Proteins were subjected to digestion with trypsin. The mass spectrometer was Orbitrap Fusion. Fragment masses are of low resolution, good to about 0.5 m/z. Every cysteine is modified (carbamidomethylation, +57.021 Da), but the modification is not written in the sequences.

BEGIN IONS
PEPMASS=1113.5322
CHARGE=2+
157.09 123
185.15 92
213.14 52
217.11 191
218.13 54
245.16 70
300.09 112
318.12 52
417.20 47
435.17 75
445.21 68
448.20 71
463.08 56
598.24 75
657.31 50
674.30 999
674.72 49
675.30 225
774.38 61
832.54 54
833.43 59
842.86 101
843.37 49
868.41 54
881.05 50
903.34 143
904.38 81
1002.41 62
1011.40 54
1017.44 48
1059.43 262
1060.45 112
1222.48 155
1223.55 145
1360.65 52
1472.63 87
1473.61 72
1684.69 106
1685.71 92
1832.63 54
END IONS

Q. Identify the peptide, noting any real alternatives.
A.
* AIIPFPDSYYGVNDPEICR (99%)

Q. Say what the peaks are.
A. 674.30 -> y5, 1059.43 -> y9, 1222.48 -> y10, 1223.55 -> y10 isotope, 903.34 -> y7, 157.09 -> a2 or y1-H2O, 1060.45 -> y9 isotope, 1684.69 -> y14, 842.86 -> y14++, 1685.71 -> y14 isotope, 185.15 -> b2, 1472.63 -> y12, 904.38 -> y7 isotope, 1473.61 -> y12 isotope, 448.20 -> y3, 1002.41 -> y8, 318.12 -> y2-NH3, 657.31 -> y5-NH3

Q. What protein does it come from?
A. Lysine--tRNA ligase (lysS, Q112I8), residues 149 to 167.

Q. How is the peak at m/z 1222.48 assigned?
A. That's y10 at m/z 1222.48, in other words the last 10 residues (YGVNDPEICR), charge 1+.

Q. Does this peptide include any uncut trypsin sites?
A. It has none.

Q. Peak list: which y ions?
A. y3, y5, y7, y8, y9, y10, y12 and y14.